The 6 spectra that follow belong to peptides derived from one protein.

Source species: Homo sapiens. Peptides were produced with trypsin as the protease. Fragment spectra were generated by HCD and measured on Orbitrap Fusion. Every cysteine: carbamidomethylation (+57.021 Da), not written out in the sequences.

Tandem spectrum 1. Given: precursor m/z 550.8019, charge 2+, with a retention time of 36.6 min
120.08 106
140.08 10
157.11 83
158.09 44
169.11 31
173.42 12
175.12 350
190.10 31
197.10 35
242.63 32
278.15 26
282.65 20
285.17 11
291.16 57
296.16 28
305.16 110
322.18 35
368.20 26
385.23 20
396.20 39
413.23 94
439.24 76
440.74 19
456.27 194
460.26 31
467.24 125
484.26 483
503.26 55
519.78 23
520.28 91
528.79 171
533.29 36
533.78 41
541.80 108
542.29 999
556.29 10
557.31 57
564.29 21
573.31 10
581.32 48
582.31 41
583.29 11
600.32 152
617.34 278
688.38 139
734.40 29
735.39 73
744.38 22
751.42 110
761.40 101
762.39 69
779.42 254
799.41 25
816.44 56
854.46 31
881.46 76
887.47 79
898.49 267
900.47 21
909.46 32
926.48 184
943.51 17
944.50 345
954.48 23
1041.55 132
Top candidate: RGAQAPPTFR
Certainty: near certain
Next best: none close
Ions assigned:
120.08: imm. F
157.11: y1-18
158.09: y1-17
175.12: y1
197.10: b2-17
242.63: b5^2
278.15: int PPT-18
282.65: b6-17^2
285.17: b3
291.16: b6^2
296.16: int PPT
305.16: y2-17
322.18: y2
385.23: a4
396.20: b4-17
413.23: b4
456.27: a5
467.24: b5-17
484.26: b5
503.26: y4-17
541.80: precursor-18^2
542.29: precursor-17^2
564.29: b6-17
581.32: b6
600.32: y5-17
617.34: y5
688.38: y6
751.42: a8
761.40: b8-18
762.39: b8-17
779.42: b8
799.41: y7-17
816.44: y7
887.47: y8
898.49: a9
909.46: b9-17
926.48: b9
944.50: y9

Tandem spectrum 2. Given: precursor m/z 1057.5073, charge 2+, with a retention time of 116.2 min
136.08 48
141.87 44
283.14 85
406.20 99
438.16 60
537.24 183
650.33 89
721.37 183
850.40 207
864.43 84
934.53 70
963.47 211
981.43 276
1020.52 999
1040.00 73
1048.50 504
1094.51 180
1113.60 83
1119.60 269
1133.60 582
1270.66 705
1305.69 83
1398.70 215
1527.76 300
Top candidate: EGAESLEQHLGLEALMSSGR
Certainty: very likely
Next best: none close
Ions assigned:
406.20: y4
537.24: y5
650.33: y6
721.37: y7
850.40: y8
864.43: y16^2
963.47: y9
981.43: b9
1020.52: y10
1048.50: precursor-18^2
1094.51: b10
1133.60: y11
1270.66: y12
1398.70: y13
1527.76: y14

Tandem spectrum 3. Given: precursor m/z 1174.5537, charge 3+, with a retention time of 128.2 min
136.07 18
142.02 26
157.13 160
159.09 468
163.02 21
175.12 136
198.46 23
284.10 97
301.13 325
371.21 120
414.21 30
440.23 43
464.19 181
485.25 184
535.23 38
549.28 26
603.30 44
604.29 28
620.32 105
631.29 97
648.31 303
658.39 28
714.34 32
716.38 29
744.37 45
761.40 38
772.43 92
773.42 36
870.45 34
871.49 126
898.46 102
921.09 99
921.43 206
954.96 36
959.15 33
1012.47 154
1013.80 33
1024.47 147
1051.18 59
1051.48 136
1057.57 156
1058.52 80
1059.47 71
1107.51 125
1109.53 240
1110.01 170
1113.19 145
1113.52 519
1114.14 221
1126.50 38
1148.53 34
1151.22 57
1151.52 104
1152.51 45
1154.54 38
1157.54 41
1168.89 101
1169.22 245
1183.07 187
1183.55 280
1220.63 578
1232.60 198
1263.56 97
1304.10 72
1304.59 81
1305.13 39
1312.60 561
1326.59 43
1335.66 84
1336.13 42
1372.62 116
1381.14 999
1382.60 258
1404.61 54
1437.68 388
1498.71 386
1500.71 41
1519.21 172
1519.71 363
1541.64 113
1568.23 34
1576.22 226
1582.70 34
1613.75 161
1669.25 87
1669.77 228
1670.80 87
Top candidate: AIWNYIHCVFGIRYDDYDYGEVNQLLER
Certainty: near certain
Next best: none close
Ions assigned:
136.07: imm. Y
157.13: a2
159.09: imm. W
175.12: y1
301.13: int WN
371.21: b3
414.21: int IWN
464.19: int WNY
485.25: b4
620.32: a5
631.29: b5-17
648.31: b5
658.39: y5
744.37: b6-17
761.40: b6
772.43: y6
871.49: y7
898.46: b7
954.96: b15^2
1012.47: b16^2
1024.47: y16^2
1057.57: y9
1109.53: y18^2
1113.19: y26^3
1113.52: y26^3+i
1151.52: b18^2
1157.54: b9
1168.89: precursor-17^3
1169.22: precursor-17^3+i
1183.07: y19^2
1220.63: y10
1232.60: y20^2
1304.10: y21-17^2
1312.60: y21^2
1335.66: y11
1372.62: y22-17^2
1381.14: y22^2
1437.68: y23^2
1498.71: y12
1519.21: y24^2
1519.71: y24^2+i
1576.22: y25^2
1613.75: y13
1669.25: y26^2
1669.77: y26^2+i

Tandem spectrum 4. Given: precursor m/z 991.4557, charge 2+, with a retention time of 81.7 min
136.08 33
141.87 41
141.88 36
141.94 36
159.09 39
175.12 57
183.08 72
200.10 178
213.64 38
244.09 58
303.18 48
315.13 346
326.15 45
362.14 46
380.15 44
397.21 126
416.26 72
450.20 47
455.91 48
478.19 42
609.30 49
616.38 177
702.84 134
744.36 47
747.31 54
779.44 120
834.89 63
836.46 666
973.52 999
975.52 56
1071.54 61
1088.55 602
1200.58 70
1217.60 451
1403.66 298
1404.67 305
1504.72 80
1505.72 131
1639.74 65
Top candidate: AQDYTWEDHGYSLIQR
Certainty: near certain
Next best: none close
Ions assigned:
136.08: imm. Y
159.09: imm. W
175.12: y1
183.08: b2-17
200.10: b2
244.09: int QD
303.18: y2
315.13: b3
362.14: int DYT-18
380.15: int DYT
416.26: y3
450.20: a4
478.19: b4
609.30: y10^2
616.38: y5
744.36: y12-17^2
747.31: b6-18
779.44: y6
836.46: y7
973.52: y8
1071.54: y9-17
1088.55: y9
1200.58: y10-17
1217.60: y10
1403.66: y11
1404.67: y11+i
1504.72: y12

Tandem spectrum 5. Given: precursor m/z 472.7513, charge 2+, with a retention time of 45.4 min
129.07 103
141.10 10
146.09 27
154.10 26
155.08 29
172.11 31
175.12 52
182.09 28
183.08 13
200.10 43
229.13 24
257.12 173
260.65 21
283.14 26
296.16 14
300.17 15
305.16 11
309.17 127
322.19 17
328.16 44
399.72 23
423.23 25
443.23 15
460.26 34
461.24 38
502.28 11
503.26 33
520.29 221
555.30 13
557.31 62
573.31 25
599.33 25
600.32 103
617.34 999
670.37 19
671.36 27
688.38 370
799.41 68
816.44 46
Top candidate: GAQAPPTFR
Certainty: near certain
Next best: none close
Ions assigned:
129.07: b2
172.11: int AQ-28
175.12: y1
200.10: int AQ
229.13: a3
257.12: b3
260.65: y4^2
296.16: int PPT
300.17: y5-18^2
305.16: y2-17
309.17: y5^2
322.19: y2
328.16: b4
399.72: y7-18^2
423.23: y3
443.23: int PPTF
502.28: y4-18
503.26: y4-17
520.29: y4
599.33: y5-18
600.32: y5-17
617.34: y5
670.37: y6-18
671.36: y6-17
688.38: y6
799.41: y7-17
816.44: y7

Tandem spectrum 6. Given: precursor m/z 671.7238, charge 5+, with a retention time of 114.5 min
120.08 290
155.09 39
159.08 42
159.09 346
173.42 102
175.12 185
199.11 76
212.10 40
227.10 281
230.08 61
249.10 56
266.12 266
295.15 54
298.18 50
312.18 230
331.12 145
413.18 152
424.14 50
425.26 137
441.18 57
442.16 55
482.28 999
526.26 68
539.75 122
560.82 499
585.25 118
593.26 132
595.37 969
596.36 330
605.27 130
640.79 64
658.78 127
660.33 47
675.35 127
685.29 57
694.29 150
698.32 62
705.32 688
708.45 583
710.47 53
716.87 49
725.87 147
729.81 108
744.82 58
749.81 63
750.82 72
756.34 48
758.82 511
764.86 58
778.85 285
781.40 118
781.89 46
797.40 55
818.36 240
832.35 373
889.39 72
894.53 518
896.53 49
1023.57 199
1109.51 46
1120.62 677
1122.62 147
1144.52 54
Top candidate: HQCSYLVGSHM[Oxidation]AEFLQTGGDPEWLLGLHR
Certainty: very likely
Next best: none close
Ions assigned:
120.08: imm. F
159.08: int TG
159.09: imm. W
175.12: y1
199.11: int PE-28
227.10: int PE
230.08: int GGD
249.10: b2-17
266.12: b2
295.15: y2-17
298.18: y5^2
312.18: y2
331.12: int TGGD
425.26: y3
482.28: y4
526.26: int PEWL
560.82: y9^2
595.37: y5
658.78: b11^2
675.35: y12^2
685.29: b12-18^2
694.29: b12^2
708.45: y6
716.87: y13-18^2
725.87: y13^2
749.81: b13-18^2
758.82: b13^2
781.40: y14-17^2
832.35: b14^2
894.53: y7
1023.57: y8
1120.62: y9

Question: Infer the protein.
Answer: Sestrin-2 (SESN2, P58004).

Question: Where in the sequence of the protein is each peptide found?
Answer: EGAESLEQHLGLEALMSSGR (56-75), HQCSYLVGSHMAEFLQTGGDPEWLLGLHR (123-151), RGAQAPPTFR (329-338), GAQAPPTFR (330-338), AQDYTWEDHGYSLIQR (339-354), AIWNYIHCVFGIRYDDYDYGEVNQLLER (392-419).

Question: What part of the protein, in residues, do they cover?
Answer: 21% of the protein: 103 of 480 residues.